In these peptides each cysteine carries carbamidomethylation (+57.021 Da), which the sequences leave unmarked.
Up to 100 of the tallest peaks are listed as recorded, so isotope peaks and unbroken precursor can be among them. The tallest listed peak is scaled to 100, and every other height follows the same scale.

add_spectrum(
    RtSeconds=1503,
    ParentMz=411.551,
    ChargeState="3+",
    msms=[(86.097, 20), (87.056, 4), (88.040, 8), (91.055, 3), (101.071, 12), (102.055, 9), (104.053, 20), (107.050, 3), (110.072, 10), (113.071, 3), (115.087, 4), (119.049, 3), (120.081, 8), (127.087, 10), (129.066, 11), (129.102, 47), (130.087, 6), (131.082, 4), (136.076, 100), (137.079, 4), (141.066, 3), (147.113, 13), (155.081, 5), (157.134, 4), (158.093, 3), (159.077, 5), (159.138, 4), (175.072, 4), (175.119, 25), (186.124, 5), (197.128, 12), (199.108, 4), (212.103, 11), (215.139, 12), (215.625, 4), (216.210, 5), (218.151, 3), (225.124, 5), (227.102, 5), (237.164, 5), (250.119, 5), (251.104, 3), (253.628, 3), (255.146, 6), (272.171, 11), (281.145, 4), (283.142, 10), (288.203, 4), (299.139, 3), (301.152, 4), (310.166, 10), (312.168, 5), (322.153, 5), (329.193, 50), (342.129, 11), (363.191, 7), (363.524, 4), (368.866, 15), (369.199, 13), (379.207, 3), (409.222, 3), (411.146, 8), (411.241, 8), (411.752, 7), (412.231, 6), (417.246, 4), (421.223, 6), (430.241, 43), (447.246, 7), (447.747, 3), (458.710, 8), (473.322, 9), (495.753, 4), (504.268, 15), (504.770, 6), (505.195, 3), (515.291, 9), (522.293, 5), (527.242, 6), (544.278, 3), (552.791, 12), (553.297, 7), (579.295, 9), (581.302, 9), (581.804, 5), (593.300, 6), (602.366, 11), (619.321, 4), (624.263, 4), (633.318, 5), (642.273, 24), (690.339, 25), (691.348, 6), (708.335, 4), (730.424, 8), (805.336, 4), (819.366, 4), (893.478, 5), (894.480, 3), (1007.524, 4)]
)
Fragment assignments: 147.113 is y1; 473.322 is y4; 237.164 is y4²⁺; 602.366 is y5; 730.424 is y6; 893.478 is y7; 447.246 is y7²⁺; 1007.524 is y8; 504.268 is y8²⁺; 552.791 is y9²⁺; 368.866 is y9³⁺; 581.302 is y10²⁺; 129.066 is b2; 129.102 is y1-H2O; 130.087 is y1-NH3; 495.753 is y8-NH3²⁺; 544.278 is y9-NH3²⁺; 322.153 is b4-H2O; 101.071 is a2; 86.097 is imm(L/I); 87.056 is imm(N); 102.055 is imm(E); 136.076 is imm(Y); 137.079 is imm(Y)+i; 369.199 is y9³⁺+i; 447.747 is y7²⁺+i; 504.770 is y8²⁺+i; 553.297 is y9²⁺+i; 581.804 is y10²⁺+i; 894.480 is y7+i
ID: AGPNYQEGLRK (very strong, 99%)
Modifications: none
Share of listed intensity explained: 40%
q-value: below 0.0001
Source protein: ATP-citrate synthase (Esi_0175_0014, D7FN48)
Protein positions: 387-397
Measured neutral mass: 1231.631 Da

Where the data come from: organism=Ectocarpus siliculosus. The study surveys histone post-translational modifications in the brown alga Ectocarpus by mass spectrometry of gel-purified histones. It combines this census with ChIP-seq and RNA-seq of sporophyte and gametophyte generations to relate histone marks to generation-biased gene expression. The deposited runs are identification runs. The sample: strain: Ec32; material: histones from isolated nuclei; extract: acid-extracted histones, SDS-PAGE gel band, protease digest. The protease used was trypsin. Fragmentation was carried out by HCD, with Q Exactive HF-X as the instrument.